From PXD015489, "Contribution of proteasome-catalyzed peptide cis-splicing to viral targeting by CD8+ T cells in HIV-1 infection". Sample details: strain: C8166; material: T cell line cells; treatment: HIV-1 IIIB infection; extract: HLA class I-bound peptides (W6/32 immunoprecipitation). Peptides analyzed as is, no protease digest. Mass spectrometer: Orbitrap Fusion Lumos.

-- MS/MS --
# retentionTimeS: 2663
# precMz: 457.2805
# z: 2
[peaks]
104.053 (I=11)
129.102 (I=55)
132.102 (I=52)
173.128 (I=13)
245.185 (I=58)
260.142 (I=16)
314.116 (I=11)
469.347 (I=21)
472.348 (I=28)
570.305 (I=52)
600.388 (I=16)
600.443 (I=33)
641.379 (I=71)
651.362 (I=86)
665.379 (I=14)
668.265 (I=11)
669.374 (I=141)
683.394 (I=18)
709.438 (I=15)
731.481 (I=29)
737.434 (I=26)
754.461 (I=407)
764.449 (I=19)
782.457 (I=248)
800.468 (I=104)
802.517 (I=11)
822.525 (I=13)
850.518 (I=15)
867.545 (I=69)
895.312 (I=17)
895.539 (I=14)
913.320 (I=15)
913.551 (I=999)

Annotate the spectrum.
y1 at 132.102 | y2 at 245.185 | y4 at 472.348 | y5 at 600.443 | y6 at 731.481 | y7 at 802.517 | b3 at 314.116 | b5 at 570.305 | b6 at 669.374 | b7 at 782.457 | b6-H2O at 651.362 | b7-H2O at 764.449 | a6 at 641.379 | a7 at 754.461 | parent at 913.551 | internal KKVL at 469.347 | imm. M at 104.053

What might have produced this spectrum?
(pyro)-QAMKKVLL [very strong, 99%]

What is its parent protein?
DNA replication ATP-dependent helicase/nuclease DNA2 (DNA2, P51530), residues 632 to 639.

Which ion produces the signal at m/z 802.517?
The ion y7 gives the peak at m/z 802.517; it corresponds to the last 7 residues (AMKKVLL), charge 1+.

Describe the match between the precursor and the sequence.
Expected m/z 457.2806; deviation -0.2 ppm.

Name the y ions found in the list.
y1, y2, y4, y5, y6 and y7.